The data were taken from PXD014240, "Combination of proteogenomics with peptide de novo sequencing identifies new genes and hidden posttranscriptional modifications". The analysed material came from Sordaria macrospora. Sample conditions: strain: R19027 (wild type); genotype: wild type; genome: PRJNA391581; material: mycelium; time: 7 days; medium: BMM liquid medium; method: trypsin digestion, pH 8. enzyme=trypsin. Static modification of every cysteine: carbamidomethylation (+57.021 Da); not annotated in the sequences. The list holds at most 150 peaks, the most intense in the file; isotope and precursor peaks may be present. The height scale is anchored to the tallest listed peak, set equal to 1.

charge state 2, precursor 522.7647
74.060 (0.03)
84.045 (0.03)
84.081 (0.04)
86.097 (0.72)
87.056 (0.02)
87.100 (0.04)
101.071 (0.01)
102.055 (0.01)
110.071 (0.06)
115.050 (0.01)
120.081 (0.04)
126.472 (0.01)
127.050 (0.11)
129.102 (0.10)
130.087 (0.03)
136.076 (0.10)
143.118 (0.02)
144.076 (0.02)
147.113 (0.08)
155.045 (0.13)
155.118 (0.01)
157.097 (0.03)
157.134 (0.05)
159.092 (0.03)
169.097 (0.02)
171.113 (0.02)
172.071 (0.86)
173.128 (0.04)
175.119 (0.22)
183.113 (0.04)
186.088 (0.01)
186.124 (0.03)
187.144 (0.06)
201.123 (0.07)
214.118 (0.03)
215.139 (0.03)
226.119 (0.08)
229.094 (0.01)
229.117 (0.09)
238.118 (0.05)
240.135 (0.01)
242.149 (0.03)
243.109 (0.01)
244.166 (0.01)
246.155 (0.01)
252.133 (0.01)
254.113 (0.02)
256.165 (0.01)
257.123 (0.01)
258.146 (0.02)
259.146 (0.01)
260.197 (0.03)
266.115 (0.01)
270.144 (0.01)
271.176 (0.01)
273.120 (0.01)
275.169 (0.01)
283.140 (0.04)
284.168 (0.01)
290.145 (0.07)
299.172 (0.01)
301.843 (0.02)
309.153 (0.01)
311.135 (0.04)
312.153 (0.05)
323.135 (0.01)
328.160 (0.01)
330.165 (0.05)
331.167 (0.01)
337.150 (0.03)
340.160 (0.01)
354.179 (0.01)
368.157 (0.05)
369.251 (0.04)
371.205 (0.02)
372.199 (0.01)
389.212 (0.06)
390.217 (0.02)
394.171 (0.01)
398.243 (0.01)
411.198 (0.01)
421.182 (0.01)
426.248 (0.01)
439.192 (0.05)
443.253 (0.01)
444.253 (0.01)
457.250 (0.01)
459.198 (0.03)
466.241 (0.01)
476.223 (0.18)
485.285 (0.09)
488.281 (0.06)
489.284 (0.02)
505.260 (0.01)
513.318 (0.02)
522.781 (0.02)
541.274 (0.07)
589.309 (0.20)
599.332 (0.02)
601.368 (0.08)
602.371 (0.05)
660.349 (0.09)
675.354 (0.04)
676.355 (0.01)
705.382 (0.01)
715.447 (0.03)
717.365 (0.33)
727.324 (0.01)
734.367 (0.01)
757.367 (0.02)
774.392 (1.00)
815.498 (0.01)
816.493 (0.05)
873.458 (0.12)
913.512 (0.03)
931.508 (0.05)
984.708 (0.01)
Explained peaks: 175.119 is y(1) +R, 290.145 is y(2) +D, 476.223 is y(3) +W, 589.309 is y(4) +L, 660.349 is y(5) +A, 717.365 is y(6) +G, 774.392 is y(7) +G, 873.458 is y(8) +V, 172.071 is b(2) +GN, 328.160 is b(4) +VG, 273.120 is y(2)-NH3, 459.198 is y(3)-NH3, 757.367 is y(7)-NH3, 155.045 is b(2)-NH3, 254.113 is b(3)-NH3, 311.135 is b(4)-NH3, 368.157 is b(5)-NH3, 439.192 is b(6)-NH3, 144.076 is a(2), 115.050 is int GG, 129.102 is int VG-CO, 157.097 is int VG, 186.088 is int GGA, 186.124 is int NV-CO, 214.118 is int NV, 242.149 is int GAL, 299.172 is int GGAL, 371.205 is int ALW, 86.097 is immonium L/I, 87.056 is immonium N, 159.092 is immonium W, 87.100 is immonium L/I isotope
Putative peptide: GNVGGALWDR [confident, 99%]
Molecular formula: C45H69N15O14; Matched intensity: 65%; Bonds covered: 8 of 9; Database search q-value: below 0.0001; Species: Sordaria macrospora; Order taken from the database: G1-N2
Probably mixed in: IDTLLVNQK/2 at m/z 522.31, with 147.113 is y(1), 229.117 is b(2), 275.169 is y(2), 330.165 is b(3), 389.212 is y(3), 443.253 is b(4), 488.281 is y(4), 601.368 is y(5), 815.498 is y(7)